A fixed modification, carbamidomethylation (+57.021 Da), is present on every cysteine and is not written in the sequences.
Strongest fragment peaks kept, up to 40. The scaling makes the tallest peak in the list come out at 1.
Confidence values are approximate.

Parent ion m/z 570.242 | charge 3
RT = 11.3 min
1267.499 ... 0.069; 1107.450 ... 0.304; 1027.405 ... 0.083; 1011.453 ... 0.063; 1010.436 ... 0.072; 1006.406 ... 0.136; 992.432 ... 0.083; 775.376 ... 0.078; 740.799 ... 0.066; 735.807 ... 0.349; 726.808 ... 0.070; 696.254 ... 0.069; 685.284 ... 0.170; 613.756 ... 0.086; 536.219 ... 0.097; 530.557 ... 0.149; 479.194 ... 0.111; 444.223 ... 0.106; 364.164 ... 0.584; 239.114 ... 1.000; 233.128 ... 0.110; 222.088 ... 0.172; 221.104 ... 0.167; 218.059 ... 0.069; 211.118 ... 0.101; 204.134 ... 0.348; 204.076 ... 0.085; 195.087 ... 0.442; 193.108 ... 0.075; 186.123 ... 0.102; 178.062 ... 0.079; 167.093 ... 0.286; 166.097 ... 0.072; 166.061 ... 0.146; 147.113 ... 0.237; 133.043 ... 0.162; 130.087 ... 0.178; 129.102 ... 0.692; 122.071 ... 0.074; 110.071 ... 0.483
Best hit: THTGERPYACGDCGK (secure)
Mods: only the fixed ones
Chemical formula: C68H105N23O25S2
Calculated mass: 1707.7093 Da
Bond coverage: 8 of 14
Measured neutral mass: 1707.704 Da
Residues whose order the peaks leave open: T1-H2, G4-R6, P7-C10
Labelled peaks: 110.071 = imm. H, 129.102 = y1-H2O, 130.087 = y1-NH3, 133.043 = imm. C(cam), 147.113 = y1, 186.123 = y2-H2O, 204.134 = y2, 211.118 = a2, 218.059 = internal-CG, 221.104 = b2-H2O, 239.114 = b2, 364.164 = y3, 444.223 = internal-TGER, 479.194 = y4, 536.219 = y5, 685.284 = y12^2, 726.808 = y13-H2O^2, 735.807 = y13^2, 1027.405 = y9

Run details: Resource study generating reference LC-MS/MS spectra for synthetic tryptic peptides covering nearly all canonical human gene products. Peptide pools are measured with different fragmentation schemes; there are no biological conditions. Recorded for this sample: run type: standard. The experiment used HCD for fragmentation. These are synthetic peptides, not a digest.